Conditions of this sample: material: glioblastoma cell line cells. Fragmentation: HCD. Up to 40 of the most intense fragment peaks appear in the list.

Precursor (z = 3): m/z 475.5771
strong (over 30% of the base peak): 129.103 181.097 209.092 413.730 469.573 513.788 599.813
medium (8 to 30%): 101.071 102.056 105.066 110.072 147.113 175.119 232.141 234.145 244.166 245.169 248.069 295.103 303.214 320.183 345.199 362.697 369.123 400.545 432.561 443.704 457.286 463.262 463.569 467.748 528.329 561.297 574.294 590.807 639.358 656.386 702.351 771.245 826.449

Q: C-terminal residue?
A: R, arginine.

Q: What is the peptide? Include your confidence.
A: EPGDTVHKEEKR [secure]

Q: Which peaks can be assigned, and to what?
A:
- 175.119: y1
- 303.214: y2
- 561.297: y4
- 345.199: y5^2
- 826.449: y6
- 413.730: y6^2
- 463.262: y7^2
- 513.788: y8^2
- 599.813: y10^2
- 432.561: y11^3
- 590.807: y10-H2O^2
- 209.092: b2-H2O
- 102.056: a1
- 469.573: precursor-H2O^3
- 110.072: immonium H